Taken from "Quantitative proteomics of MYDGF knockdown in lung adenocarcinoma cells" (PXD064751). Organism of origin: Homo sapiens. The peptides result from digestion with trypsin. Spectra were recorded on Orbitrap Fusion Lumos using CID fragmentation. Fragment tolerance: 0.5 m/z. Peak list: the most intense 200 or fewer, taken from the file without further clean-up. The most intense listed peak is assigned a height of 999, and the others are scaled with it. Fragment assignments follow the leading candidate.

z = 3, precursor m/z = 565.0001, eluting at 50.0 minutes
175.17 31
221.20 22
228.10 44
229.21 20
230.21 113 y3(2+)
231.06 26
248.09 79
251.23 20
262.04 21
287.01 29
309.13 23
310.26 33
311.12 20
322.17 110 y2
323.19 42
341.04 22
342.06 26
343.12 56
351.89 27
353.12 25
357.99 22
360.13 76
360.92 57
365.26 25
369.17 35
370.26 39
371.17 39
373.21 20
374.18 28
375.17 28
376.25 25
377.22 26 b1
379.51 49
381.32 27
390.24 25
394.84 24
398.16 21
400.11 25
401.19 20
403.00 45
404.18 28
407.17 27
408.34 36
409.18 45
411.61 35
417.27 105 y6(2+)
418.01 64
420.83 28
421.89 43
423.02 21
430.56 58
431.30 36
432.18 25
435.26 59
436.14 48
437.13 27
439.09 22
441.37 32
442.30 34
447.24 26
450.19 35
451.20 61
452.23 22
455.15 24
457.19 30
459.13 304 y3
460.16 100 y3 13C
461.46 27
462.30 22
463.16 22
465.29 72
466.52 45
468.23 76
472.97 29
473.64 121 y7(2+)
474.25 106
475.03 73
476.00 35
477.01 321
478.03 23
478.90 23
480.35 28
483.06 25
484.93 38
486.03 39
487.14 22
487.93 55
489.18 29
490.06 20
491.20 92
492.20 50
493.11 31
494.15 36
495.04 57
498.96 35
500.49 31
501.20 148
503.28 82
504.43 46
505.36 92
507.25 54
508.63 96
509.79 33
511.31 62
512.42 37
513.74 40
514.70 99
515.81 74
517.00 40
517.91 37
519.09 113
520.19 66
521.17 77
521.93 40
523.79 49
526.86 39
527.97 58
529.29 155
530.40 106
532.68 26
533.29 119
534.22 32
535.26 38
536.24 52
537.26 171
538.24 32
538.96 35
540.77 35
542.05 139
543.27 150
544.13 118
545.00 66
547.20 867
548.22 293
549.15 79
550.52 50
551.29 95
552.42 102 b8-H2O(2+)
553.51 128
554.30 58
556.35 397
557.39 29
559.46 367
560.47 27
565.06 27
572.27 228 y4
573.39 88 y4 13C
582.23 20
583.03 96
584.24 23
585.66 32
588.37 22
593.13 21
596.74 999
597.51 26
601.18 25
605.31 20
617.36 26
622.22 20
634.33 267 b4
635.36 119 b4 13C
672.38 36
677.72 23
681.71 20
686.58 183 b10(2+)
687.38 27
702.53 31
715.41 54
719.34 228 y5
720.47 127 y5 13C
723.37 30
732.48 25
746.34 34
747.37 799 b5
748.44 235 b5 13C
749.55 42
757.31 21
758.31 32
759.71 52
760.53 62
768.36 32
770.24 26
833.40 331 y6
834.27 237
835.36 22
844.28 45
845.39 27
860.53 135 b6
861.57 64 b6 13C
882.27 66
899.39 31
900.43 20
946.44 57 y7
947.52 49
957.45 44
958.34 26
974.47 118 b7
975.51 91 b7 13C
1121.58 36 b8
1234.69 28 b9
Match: (+229.16)-FLSGIINFIHFR - confident, 99%
Modified residues: a TMT 6/10/11-plex tag on the N-terminus; Precursor error: +4.1 ppm; Explained intensity: 27%; Backbone bonds with an ion: 8 of 11; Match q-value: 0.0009; Protein's organism: Homo sapiens; Observed mass: 1691.978 Da; Order not fixed by the main ion series: L2-G4, F11-R12